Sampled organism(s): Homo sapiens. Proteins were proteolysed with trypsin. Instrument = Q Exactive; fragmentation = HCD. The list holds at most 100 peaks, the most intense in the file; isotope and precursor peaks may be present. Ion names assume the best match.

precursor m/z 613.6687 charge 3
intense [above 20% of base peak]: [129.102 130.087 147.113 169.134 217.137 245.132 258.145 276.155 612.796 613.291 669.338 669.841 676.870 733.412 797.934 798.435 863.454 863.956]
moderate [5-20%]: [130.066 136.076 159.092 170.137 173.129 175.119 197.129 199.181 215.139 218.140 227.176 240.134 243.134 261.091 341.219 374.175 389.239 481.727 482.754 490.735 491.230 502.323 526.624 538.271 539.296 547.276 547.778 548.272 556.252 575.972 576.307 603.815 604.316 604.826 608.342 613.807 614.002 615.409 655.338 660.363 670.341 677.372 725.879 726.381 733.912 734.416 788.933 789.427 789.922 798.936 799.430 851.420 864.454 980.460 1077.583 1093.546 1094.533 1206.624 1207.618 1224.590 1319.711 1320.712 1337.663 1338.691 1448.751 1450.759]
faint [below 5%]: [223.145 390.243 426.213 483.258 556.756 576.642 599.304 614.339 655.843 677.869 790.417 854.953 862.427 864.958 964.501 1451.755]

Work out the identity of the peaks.
217.14 = a2 | 797.93 = y12(2+) | 798.44 = y12(2+) 13C | 863.45 = y13(2+) | 669.34 = b10(2+) | 863.96 = y13(2+) 13C | 147.11 = y1 | 129.10 = y1-H2O | 258.15 = y2-H2O | 130.09 = y1-NH3 | 733.41 = y11(2+) | 276.16 = y2 | 676.87 = y10(2+) | 245.13 = b2 | 669.84 = b10(2+) 13C | 389.24 = y3 | 864.45 = y13(2+) 13C2 | 798.94 = y12(2+) 13C2 | 733.91 = y11(2+) 13C | 677.37 = y10(2+) 13C | 199.18 = LL-CO internal | 374.18 = b3 | 1337.66 = b10 | 227.18 = LL internal | 725.88 = b11(2+) | 670.34 = b10(2+) 13C2 | 159.09 = W immonium | 261.09 = ME internal | 502.32 = y4 | 215.14 = EL-CO internal | 243.13 = EL internal | 218.14 = a2 13C | 608.34 = y9(2+) | 789.43 = y12-NH3(2+) | 1450.76 = b11 | 726.38 = b11(2+) 13C | 615.41 = y5 | 788.93 = y12-H2O(2+) | 1224.59 = b9 | 575.97 = y13(3+) | 576.31 = y13(3+) 13C | 734.42 = y11(2+) 13C2 | 548.27 = b8(2+) | 789.92 = y12-NH3(2+) 13C | 677.87 = y10(2+) 13C2 | 864.96 = y13(2+) 13C3 | 790.42 = y12-NH3(2+) 13C2 | 390.24 = y3 13C | 576.64 = y13(3+) 13C2 | 1451.76 = b11 13C

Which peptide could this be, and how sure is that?
LMELHRQ(deam)WELLLEK (confident)